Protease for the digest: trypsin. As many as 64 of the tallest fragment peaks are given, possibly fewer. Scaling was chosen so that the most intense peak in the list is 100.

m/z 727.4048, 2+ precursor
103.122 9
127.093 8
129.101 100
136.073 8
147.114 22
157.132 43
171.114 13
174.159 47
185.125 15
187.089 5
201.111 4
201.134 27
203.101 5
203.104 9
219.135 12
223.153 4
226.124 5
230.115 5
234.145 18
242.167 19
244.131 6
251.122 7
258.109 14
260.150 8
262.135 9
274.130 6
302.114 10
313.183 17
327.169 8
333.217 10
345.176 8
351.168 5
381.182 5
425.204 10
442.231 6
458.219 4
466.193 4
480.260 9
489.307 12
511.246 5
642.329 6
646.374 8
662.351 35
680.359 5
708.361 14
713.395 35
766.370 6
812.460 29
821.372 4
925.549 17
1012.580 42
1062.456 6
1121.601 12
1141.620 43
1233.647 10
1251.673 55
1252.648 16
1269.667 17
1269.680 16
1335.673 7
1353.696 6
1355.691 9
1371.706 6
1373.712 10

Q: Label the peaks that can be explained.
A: 129.10: y1-H2O, 147.11: y1, 157.13: a2, 185.13: b2, 230.12: int QE-CO, 234.15: y2, 258.11: int QE, 313.18: b3, 333.22: y3, 425.20: b4-NH3, 442.23: b4, 489.31: y5, 511.25: b5-H2O, 713.40: y7, 812.46: y8, 925.55: y9, 1012.58: y10, 1121.60: b11, 1141.62: y11, 1251.67: y12-H2O, 1252.65: y12-NH3, 1269.68: y12

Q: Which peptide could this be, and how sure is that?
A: AIQESLVSHGVVSK (confident, 99%)

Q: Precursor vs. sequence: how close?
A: We calculate m/z 727.4041, so the error is +1.0 ppm.